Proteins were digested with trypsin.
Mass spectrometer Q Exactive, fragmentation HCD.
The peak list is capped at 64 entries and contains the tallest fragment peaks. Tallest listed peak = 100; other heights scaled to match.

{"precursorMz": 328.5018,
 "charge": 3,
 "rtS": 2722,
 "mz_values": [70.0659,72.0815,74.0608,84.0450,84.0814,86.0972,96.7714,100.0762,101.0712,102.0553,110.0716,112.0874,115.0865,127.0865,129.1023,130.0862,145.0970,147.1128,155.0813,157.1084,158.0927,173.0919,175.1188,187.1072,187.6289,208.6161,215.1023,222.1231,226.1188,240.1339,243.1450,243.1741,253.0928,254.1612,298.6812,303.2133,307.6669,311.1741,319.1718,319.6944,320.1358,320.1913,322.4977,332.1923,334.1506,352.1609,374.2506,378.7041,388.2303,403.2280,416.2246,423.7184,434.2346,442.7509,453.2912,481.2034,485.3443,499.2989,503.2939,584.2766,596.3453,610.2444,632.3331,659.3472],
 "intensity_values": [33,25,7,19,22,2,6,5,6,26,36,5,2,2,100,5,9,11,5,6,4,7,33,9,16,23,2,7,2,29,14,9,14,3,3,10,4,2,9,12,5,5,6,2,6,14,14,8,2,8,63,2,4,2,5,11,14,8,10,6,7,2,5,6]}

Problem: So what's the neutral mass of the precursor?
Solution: M = (m/z − 1.00728) × 3 = 982.484 Da.

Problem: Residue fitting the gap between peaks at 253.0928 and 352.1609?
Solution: The gap amounts to 99.0681; the matching residue is valine (V) at residue mass 99.0684.

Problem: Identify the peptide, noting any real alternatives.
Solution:
- HDVEEAKR (99%)

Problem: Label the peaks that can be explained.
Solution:
mz,ion
72.08,Imm-V
84.05,Imm-E-H2O
84.08,Imm-K-NH3
102.06,Imm-E
110.07,Imm-H
112.09,Imm-R-NH3
157.11,y1-H2O
158.09,y1-NH3
175.12,y1
187.63,y3^2
243.15,y4-H2O^2
253.09,b2
303.21,y2
307.67,y5-H2O^2
322.50,p-H2O^3
334.15,b3-H2O
352.16,b3
374.25,y3
423.72,y7^2
481.20,b4
503.29,y4
610.24,b5
632.33,y5

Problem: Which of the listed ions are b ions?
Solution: b2, b3, b4 and b5.

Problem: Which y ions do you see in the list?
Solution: y1, y2, y3, y4, y5 and y7.

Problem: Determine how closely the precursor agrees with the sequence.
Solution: Expected m/z 328.5017; deviation +0.4 ppm.

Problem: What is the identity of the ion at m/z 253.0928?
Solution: m/z 253.0928 represents b2, namely the first 2 residues (HD), charge 1+.